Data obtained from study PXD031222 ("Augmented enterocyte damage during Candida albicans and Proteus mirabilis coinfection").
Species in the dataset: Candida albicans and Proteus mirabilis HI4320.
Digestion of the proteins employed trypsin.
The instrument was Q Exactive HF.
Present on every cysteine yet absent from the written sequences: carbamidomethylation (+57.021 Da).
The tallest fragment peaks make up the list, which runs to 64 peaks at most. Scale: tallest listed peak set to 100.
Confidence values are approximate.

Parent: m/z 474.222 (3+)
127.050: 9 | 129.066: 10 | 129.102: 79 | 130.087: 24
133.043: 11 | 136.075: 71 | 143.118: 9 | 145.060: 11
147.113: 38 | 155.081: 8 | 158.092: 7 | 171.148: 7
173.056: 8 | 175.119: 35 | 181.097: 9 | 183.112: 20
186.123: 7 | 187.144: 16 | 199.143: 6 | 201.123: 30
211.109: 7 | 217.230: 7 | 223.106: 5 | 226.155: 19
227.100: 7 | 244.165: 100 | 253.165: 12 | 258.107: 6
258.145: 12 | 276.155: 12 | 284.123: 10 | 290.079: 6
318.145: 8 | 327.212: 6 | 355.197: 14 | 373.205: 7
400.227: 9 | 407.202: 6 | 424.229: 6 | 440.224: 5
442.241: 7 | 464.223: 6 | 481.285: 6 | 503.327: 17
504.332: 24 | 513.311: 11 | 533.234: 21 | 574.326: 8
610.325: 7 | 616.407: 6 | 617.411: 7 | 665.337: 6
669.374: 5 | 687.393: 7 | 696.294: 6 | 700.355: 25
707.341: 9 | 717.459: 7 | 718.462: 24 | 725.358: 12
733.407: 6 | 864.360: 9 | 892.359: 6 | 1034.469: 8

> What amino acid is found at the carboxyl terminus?
Lysine (K).

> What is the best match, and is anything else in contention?
DGIRPGEYCEPK
Posterior probability: 0.99

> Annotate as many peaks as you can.
y1 (147.113); y2 (244.165); y3 (373.205); y4 (533.234); y5 (696.294); b2 (173.056); b4 (442.241); b7 (725.358); y1-H2O (129.102); y1-NH3 (130.087); y2-H2O (226.155); y3-H2O (355.197); y7-H2O (864.360); b4-H2O (424.229); b7-H2O (707.341); a2 (145.060); a3 (258.145); internal PGE (284.123); internal GIR (327.212); internal RPGE (440.224); C(cam) immonium (133.043); Y immonium (136.075)

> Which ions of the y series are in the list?
y1, y2, y3, y4 and y5.